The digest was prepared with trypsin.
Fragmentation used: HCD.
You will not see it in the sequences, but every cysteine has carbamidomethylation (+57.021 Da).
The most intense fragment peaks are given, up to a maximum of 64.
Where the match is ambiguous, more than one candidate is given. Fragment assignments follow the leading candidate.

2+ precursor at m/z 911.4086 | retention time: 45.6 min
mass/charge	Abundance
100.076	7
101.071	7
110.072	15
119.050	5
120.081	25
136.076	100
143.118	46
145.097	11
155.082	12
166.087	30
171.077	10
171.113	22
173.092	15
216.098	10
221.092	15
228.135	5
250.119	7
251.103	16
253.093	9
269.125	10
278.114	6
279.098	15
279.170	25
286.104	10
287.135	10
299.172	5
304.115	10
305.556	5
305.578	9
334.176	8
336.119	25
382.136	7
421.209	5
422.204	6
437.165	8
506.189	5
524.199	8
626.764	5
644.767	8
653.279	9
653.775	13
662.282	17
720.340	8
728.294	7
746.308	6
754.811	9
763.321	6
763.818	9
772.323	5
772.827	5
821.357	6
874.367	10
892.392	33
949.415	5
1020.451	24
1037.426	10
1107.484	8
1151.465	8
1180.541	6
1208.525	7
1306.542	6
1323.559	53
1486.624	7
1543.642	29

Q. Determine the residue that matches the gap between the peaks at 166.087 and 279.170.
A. The interval measures 113.083 and matches leucine or isoleucine (L/I), residue mass 113.084.

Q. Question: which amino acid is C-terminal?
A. Phenylalanine [F].

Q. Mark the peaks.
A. 166.087 y1, 279.170 y2, 173.092 b2, 287.135 b3, 720.340 b6, 892.392 b8, 1020.451 b9, 1107.484 b10, 1208.525 b11, 1323.559 b12, 662.282 b12++, 1486.624 b13, 1543.642 b14, 772.323 b14++, 155.082 b2-H2O, 269.125 b3-H2O, 1306.542 b12-NH3, 653.279 b12-H2O++, 653.775 b12-NH3++, 763.321 b14-H2O++, 763.818 b14-NH3++, 145.097 a2, 1180.541 a11, 143.118 int(GI-CO), 171.113 int(GI), 216.098 int(TN), 221.092 int(YG), 250.119 int(NY-CO), 251.103 int(DY-CO), 278.114 int(NY), 279.098 int(DY), 286.104 int(STD-H2O), 304.115 int(STD), 334.176 int(YGI), 336.119 int(DYG), 437.165 int(TDYG), 101.071 immonium Q, 120.081 immonium F, 136.076 immonium Y, 772.827 b14++ isotope

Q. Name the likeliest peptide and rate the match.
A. ATNYNRGDQSTDYGIF - very high, 99%

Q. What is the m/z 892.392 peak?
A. The signal at m/z 892.392 corresponds to b8, namely the first 8 residues (ATNYNRGD), charge 1+.

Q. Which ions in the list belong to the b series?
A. b2, b3, b6, b8, b9, b10, b11, b12, b13 and b14.

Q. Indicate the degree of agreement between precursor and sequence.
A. Calculated m/z 911.4056 implies an error of +3.3 ppm.

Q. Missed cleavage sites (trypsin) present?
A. Cleavage was missed after R6, for a total of 1.